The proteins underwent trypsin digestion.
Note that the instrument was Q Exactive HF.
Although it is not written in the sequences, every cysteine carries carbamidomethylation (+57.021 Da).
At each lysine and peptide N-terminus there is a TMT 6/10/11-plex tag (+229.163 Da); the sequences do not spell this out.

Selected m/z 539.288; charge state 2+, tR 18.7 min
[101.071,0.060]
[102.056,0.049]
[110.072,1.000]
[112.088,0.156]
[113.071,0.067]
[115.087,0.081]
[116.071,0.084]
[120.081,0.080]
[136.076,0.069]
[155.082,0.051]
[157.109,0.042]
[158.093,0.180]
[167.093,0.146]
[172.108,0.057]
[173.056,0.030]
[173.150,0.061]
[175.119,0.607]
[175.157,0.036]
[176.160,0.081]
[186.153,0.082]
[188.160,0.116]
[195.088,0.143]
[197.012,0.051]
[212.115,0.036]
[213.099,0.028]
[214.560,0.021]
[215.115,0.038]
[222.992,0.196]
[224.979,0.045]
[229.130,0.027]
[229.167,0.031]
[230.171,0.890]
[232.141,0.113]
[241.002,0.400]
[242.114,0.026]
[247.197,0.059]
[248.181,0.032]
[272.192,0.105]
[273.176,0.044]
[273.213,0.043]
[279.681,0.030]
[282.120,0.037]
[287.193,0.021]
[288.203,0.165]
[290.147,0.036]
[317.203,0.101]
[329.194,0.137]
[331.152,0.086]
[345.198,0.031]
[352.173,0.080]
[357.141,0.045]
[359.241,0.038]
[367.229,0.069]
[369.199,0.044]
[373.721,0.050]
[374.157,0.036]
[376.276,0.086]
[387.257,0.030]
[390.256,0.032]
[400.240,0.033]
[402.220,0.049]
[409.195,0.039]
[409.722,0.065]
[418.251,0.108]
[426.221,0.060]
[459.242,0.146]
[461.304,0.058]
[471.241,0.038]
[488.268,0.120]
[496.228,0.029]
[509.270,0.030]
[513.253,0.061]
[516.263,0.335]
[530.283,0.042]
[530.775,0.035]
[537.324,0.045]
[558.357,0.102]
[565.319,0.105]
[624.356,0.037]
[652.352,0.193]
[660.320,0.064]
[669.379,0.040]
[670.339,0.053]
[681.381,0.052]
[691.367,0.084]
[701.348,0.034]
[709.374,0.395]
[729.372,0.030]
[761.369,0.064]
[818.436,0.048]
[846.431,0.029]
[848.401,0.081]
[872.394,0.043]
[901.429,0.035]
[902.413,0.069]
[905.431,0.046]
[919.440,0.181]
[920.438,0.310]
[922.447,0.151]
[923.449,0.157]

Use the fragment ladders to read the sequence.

With a charge of 2+, the precursor at m/z 539.288 amounts to 1076.561 Da as a neutral molecule.

In the y series, reading runs from the C-terminus and begins at water plus a proton (19.018):
y1 175.119: +156.101 = R
y2 232.141: +57.022 = G
y3 369.199: +137.058 = H
y4 426.221: +57.022 = G
y5 513.253: +87.032 = S
y6 660.320: +147.067 = F
y7 761.369: +101.049 = T
Delta mass, final y ion to intact peptide (MH+): 316.20 = S with the terminal +229.16

The b-ion series, read from the N-terminus, with a start of 1.007 (one proton):
b1 317.203: +316.196 = S with the terminal +229.16
b2 418.251: +101.048 = T
b3 565.319: +147.068 = F
b4 652.352: +87.033 = S
b5 709.374: +57.022 = G
b6 846.431: +137.057 = H
From the end of the b ladder to the whole peptide (MH+, less water): 213.13 = possibly G + R, or N + V

With a calculated mass of 1076.557 Da, STFSGHGR is the matched peptide.

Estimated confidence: secure
Peak annotations:
- 175.119: y1
- 232.141: y2
- 369.199: y3
- 426.221: y4
- 513.253: y5
- 660.320: y6
- 761.369: y7
- 317.203: b1
- 418.251: b2
- 565.319: b3
- 652.352: b4
- 709.374: b5
- 846.431: b6
- 157.109: y1-H2O
- 158.093: y1-NH3
- 215.115: y2-NH3
- 352.173: y3-NH3
- 409.195: y4-NH3
- 496.228: y5-NH3
- 400.240: b2-H2O
- 691.367: b5-H2O
- 390.256: a2
- 537.324: a3
- 624.356: a4
- 681.381: a5
- 818.436: a6
- 530.283: precursor-H2O²⁺
- 530.775: precursor-NH3²⁺
- 282.120: internal SGH
- 110.072: imm(H)
- 112.088: imm(R-NH3)
- 120.081: imm(F)
- 230.171: tag ion